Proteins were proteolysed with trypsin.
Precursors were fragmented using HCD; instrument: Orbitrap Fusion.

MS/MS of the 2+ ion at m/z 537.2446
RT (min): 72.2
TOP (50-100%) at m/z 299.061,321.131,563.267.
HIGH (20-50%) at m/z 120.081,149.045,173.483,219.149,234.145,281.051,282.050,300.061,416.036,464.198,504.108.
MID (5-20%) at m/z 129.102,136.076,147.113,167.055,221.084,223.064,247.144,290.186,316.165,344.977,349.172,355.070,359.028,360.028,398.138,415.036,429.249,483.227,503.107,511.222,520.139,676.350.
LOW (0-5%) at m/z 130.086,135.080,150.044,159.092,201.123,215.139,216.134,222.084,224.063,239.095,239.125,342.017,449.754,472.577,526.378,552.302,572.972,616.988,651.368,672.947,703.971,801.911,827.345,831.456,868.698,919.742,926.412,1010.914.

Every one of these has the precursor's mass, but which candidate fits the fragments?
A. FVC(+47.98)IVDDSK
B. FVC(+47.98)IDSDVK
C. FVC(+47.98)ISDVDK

Answer: A (FVC(+47.98)IVDDSK). The matched b and y ions number 11 for A, 8 for B and 8 for C.

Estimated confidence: probable
Peak annotations: 120.081: immonium F, 129.102: y1-H2O, 130.086: y1-NH3, 147.113: y1, 216.134: y2-H2O, 219.149: a2, 234.145: y2, 247.144: b2, 349.172: y3, 398.138: b3, 464.198: y4, 483.227: a4, 511.222: b4, 563.267: y5, 676.350: y6, 827.345: y7, 926.412: y8